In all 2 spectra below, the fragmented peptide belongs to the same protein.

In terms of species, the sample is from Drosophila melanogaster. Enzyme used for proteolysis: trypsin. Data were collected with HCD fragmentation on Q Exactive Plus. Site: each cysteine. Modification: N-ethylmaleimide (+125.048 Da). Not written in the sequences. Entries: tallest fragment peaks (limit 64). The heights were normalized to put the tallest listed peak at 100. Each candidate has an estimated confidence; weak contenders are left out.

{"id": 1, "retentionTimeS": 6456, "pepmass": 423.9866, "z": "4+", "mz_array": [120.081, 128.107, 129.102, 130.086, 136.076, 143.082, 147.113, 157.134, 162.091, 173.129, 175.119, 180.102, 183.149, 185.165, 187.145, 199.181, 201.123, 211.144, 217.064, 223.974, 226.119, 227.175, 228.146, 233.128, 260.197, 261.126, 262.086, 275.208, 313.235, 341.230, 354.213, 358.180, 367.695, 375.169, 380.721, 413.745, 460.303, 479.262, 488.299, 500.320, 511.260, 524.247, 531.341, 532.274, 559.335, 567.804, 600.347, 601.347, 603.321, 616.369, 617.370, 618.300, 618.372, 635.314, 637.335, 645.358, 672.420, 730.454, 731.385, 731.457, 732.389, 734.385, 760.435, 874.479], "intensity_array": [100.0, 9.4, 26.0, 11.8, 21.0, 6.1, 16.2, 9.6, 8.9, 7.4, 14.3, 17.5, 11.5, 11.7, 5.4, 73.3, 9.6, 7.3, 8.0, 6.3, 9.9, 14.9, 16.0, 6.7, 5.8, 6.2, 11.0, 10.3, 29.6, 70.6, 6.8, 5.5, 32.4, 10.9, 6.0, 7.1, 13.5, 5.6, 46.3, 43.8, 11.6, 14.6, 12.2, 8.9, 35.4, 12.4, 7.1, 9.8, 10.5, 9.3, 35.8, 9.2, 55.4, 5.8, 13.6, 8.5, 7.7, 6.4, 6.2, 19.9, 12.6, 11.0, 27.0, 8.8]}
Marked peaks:
immonium F 120.081
y1-H2O 129.102
y1-NH3 130.086
immonium Y 136.076
y1 147.113
int. PQ 226.119
b2 228.146
int. LM(ox) 261.126
int. M(ox)N 262.086
y2 275.208
a3 313.235
b3 341.230
int. PQK 354.213
int. LM(ox)N 375.169
y6++ 380.721
a4 460.303
y8-CH4SO++ 479.262
b4 488.299
y4 500.320
y8++ 511.260
a5 531.341
b5 559.335
y9++ 567.804
y10++ 603.321
b6 672.420
y6 760.435
y7 874.479
Match: RALFALM(ox)NPYPQKK, 99%

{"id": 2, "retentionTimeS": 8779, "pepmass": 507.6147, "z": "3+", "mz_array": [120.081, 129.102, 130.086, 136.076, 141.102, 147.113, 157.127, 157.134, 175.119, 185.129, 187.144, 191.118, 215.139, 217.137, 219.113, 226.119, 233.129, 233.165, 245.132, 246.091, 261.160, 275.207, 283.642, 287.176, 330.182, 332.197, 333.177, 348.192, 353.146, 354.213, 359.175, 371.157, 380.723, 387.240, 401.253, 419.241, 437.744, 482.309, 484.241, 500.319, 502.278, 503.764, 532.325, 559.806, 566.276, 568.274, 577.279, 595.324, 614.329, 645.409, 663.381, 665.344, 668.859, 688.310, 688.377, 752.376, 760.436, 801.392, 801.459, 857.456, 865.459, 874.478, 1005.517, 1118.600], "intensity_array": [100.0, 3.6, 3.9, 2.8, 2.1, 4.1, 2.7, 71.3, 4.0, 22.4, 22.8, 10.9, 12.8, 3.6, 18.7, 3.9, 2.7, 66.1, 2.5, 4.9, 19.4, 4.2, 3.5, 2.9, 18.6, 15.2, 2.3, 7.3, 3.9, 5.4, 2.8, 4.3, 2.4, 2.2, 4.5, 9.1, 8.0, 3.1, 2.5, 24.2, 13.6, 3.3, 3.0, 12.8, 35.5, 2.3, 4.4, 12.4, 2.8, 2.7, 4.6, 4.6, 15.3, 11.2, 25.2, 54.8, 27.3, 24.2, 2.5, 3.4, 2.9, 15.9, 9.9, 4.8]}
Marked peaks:
immonium F 120.081
y1-H2O 129.102
y1-NH3 130.086
immonium Y 136.076
y1 147.113
a2 157.134
b2 185.129
int. FA-CO 191.118
int. LM-CO 217.137
int. FA 219.113
int. PQ 226.119
int. LM 245.132
int. MN 246.091
y2 275.207
b3 332.197
int. PQK 354.213
int. LMN 359.175
y6++ 380.723
y7++ 437.744
y4-H2O 482.309
y4 500.319
y9++ 559.806
y10++ 595.324
int. PYPQK 614.329
y5 663.381
y11++ 668.859
y6 760.436
y7-NH3 857.456
y7 874.478
y8 1005.517
y9 1118.600
Match: ALFALMNPYPQKK, 99%
Probable co-eluting peptide: FLSVPM(ox)FR (2+, m/z 506.77): y1 175.119, b2 261.160, b3 348.192, y4 566.276, y5 665.344, y6 752.376, y7 865.459

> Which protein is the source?
Hypoxia up-regulated protein 1 (Grp170, O46067).

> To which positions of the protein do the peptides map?
RALFALMNPYPQKK (449-462), ALFALMNPYPQKK (450-462).

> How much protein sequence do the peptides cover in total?
2% coverage, from 14 of 923 residues.